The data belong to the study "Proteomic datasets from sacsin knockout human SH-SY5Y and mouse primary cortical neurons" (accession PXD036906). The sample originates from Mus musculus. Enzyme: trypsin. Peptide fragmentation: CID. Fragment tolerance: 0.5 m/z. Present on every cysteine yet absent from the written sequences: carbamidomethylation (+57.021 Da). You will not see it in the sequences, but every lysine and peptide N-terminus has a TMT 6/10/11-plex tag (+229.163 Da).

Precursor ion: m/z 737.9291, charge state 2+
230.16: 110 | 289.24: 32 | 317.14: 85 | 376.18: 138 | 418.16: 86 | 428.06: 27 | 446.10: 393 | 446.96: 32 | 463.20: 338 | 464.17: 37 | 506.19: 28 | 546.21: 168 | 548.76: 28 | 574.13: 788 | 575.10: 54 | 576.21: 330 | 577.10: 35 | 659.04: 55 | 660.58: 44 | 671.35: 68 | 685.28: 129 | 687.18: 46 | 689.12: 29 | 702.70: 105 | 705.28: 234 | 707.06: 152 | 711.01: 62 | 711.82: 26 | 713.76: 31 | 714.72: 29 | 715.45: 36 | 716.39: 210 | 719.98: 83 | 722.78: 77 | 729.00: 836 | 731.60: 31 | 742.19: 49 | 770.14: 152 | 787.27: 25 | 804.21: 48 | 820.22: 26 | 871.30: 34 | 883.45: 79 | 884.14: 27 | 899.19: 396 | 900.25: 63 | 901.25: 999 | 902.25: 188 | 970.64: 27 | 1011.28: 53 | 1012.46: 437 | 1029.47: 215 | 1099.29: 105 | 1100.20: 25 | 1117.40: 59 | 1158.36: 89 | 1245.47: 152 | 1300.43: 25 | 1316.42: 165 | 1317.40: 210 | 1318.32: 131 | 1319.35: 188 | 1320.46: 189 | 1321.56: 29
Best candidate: SEQPVEISK
Conf.: 99%
Competing matches: none
Modifications: only the fixed ones | Elemental formula: C59[13C]8H113N13[15N]2O21 | Explained intensity: 72% | Bond coverage: 8 of 8 | From protein: Ubiquitin carboxyl-terminal hydrolase 29 (Usp29, Q9ES63) | Precursor neutral mass: 1473.844 Da
Peak annotations: y1 376.18, y2 463.20, y3 576.21, y4 705.28, y5 804.21, y6 901.25, y7 1029.47, y8 1158.36, b1 317.14, b2 446.10, b3 574.13, b4 671.35, b5 770.14, b6 899.19, b7 1012.46, b8 1099.29, y4-H2O 687.18, y5-NH3 787.27, y6-H2O 883.45, y7-H2O++ 506.19, b2-H2O 428.06, a2 418.16, a3 546.21, a5 742.19, a6 871.30, precursor-H2O++ 729.00, b2 iso1 446.96, y2 iso1 464.17, b3 iso1 575.10, y3 iso1 577.10, b6 iso1 900.25, y6 iso1 902.25, b8 iso1 1100.20